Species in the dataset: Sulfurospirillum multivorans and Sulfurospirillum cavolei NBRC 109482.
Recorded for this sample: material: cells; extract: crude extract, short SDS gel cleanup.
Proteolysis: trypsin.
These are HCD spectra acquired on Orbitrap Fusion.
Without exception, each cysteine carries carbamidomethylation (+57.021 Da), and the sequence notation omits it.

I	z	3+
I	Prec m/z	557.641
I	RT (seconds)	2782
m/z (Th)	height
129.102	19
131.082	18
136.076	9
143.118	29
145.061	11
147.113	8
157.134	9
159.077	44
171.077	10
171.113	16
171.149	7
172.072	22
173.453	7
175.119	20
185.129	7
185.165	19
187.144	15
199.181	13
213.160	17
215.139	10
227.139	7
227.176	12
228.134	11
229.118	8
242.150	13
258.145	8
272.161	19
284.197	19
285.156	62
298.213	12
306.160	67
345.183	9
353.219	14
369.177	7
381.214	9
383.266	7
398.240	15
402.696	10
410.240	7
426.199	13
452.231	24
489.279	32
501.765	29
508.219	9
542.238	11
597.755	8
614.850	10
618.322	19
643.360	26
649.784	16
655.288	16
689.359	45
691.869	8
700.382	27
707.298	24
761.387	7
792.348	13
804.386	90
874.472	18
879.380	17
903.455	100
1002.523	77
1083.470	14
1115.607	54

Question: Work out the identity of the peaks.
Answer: y8 at 903.455, y7 at 804.386, y9 at 1002.523, int. GLN at 285.156, y10 at 1115.607, y6 at 689.359, b2 at 159.077, y4 at 489.279, int. GL-CO at 143.118, y9++ at 501.765, y13++ at 700.382, y12++ at 643.360, y8++ at 452.231, int. NG at 172.072, y1 at 175.119, int. IV-CO at 185.165, y5 at 618.322, int. GII at 284.197, b3 at 272.161, a2 at 131.082, int. IV at 213.160, int. GL at 171.113, int. LNGI at 398.240, b5-NH3 at 426.199, int. II-CO at 199.181, int. II at 227.176, int. LN at 228.134, y7++ at 402.696, y11++ at 614.850, y6++ at 345.183, y13-NH3++ at 691.869, int. GIIV at 383.266, b4-NH3 at 369.177

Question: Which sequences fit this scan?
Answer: TGLNGIIVVDAEGKER
Chance of being right: 99%
Other contenders: n/a
Probable co-eluting peptide: SGLDSQGFSHFSDMR (3+), giving b2 at 145.061, b3 at 258.145, y2 at 306.160, y4 at 508.219, y5 at 655.288, b8 at 792.348, b9 at 879.380, y9 at 1083.470